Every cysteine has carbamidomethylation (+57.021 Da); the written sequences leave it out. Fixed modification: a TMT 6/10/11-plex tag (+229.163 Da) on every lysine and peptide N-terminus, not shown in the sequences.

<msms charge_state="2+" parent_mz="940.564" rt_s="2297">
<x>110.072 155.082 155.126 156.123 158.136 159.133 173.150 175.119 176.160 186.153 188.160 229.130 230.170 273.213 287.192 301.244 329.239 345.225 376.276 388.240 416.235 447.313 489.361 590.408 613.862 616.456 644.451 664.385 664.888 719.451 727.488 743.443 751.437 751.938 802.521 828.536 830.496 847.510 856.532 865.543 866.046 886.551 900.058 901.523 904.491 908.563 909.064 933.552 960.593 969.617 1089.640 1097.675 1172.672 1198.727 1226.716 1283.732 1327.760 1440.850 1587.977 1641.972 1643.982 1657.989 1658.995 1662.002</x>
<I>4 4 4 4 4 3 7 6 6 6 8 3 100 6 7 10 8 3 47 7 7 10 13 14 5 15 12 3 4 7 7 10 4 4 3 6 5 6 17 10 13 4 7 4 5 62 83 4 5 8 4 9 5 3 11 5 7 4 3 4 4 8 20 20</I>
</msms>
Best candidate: GKM[+15.9949]ELQETIK
Match probability: 99%
Bond coverage: 9 of 9
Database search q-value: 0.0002
Source protein: NADH dehydrogenase [ubiquinone] 1 alpha subcomplex subunit 6 (Ndufa6, Q9CQZ5)
Measured neutral mass: 1879.113 Da
Order not fixed by the main ion series: none
Labelled peaks:
tag ion	230.170
p-CH4SO 2+ iso1	909.064
p-CH4SO 2+	908.563
y1	376.276
b4-CH4SO	856.532
a2	616.456
y3	590.408
y2	489.361
b2	644.451
b7-CH4SO	1226.716
b6-CH4SO	1097.675
b5-CH4SO	969.617
b1	287.192
b8-CH4SO	1327.760
y4	719.451
b3-CH4SO	727.488
y5	847.510
y6	960.593
y8-CH4SO	1172.672
y7	1089.640
b9-CH4SO	1440.850

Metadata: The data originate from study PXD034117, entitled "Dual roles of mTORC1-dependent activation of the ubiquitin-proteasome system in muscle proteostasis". The sample is from Mus musculus. The sample: material: skeletal muscle. The protease here was trypsin. For these measurements the instrument was Q Exactive HF.